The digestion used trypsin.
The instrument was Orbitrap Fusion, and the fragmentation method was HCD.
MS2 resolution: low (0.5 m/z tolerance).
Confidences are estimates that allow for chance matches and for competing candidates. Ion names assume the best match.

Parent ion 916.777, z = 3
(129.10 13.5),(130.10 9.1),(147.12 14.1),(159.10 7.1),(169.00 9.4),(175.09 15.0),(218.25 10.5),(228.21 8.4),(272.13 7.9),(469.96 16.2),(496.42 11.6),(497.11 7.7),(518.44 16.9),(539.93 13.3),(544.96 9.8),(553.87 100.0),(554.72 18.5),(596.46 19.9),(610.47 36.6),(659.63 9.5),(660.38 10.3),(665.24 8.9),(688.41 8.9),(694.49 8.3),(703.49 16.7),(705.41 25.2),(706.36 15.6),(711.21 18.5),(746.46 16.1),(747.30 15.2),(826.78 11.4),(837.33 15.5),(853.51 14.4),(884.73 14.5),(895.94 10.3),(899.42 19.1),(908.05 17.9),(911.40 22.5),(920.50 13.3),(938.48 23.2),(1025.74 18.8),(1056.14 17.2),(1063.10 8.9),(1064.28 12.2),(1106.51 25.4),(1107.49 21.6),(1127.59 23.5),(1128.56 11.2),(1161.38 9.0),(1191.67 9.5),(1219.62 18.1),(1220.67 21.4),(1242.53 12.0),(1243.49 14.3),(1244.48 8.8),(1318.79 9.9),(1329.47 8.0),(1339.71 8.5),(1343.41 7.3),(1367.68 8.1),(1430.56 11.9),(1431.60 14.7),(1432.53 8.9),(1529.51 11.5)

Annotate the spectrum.
mz,ion
147.12,y1
218.25,y2
175.09,y3++
665.24,y6
1242.53,y11
1343.41,y12
1430.56,y13
1529.51,y14
1064.28,y20++
837.33,b7
938.48,b8
469.96,b8++
518.44,b9++
1106.51,b10
553.87,b10++
1219.62,b11
610.47,b11++
1318.79,b12
660.38,b12++
703.49,b13++
129.10,y1-H2O
705.41,b6-NH3
920.50,b8-H2O
497.11,b14-H2O+++
694.49,b13-H2O++ or a6
1127.59,y10 or b21-H2O++
1191.67,b22-H2O++ or a11
1107.49,b10 13C

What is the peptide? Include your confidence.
{"LTHRLTDTPAIVSTDADEM[Oxidation]STQMAK": "95%", "LTHRLTDTPAIVSTDADEMSTQM[Oxidation]AK": "5%"}
These differ only in where the modification sits.

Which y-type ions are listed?
y1, y2, y3, y6, y11, y12, y13, y14 and y20.

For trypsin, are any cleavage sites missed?
1, C-terminal to R4.

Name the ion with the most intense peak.
That peak, m/z 553.87, is b10++: the first 10 residues (LTHRLTDTPA), charge 2+.